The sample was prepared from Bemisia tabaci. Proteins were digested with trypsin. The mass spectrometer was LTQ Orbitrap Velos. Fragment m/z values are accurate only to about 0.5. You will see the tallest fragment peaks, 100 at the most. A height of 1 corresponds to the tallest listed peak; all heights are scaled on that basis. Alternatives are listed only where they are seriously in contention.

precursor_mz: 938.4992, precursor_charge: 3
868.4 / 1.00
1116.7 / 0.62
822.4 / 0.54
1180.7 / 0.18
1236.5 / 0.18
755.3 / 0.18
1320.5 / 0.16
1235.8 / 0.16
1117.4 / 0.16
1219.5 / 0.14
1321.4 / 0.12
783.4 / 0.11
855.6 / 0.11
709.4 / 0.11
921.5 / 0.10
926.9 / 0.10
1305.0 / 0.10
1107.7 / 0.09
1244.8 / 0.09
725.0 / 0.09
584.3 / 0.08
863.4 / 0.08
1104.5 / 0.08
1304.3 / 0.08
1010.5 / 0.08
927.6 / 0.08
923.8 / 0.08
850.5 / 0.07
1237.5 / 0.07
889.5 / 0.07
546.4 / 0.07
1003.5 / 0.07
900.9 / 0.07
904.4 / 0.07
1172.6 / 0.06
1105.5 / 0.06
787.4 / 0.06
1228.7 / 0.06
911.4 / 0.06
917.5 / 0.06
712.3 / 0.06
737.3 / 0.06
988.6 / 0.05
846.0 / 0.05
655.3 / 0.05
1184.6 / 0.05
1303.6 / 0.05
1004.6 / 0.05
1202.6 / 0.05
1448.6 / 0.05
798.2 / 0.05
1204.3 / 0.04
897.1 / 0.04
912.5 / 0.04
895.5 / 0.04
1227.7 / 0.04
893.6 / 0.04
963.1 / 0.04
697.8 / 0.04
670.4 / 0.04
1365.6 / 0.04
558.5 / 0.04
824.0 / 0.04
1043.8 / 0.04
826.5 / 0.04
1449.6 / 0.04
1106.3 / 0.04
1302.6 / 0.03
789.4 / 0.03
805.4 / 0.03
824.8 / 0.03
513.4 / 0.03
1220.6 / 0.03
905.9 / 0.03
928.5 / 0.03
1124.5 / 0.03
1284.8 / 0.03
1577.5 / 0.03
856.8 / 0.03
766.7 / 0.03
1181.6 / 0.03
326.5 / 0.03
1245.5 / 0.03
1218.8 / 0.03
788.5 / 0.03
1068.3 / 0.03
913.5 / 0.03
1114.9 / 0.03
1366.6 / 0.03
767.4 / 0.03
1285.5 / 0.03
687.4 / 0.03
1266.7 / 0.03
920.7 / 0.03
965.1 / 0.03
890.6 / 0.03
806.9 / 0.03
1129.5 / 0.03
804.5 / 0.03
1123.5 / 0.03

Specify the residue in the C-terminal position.
It is lysine (K).

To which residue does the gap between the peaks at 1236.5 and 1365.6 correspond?
The spacing of 129.1 matches glutamate (E), whose residue mass is 129.0.

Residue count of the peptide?
Length: 25 residues.

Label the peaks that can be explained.
y6	687.4
y8	889.5
y9	1003.5
y10	1104.5
y11	1219.5
y12	1320.5
y13	1448.6
y13²⁺	725.0
y15²⁺	846.0
y18²⁺	1010.5
y20²⁺	1116.7
y21²⁺	1180.7
y22²⁺	1244.8
y23³⁺	863.4
b10	1123.5
b11	1236.5
b12	1365.6
b15²⁺	855.6
b16²⁺	905.9
y20-H2O²⁺	1107.7
y22-H2O²⁺	1235.8
y8 M+1	890.6
y9 M+1	1004.6
y11 M+1	1220.6
b11 M+1	1237.5
y12 M+1	1321.4
b12 M+1	1366.6
y13 M+1	1449.6

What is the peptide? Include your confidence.
[Acetyl]-ALVQKPDTEVIEKTDTNTTEAQIVK
Estimated confidence: confident
Alternative assignments: none in contention

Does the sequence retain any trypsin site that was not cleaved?
1, C-terminal to K13.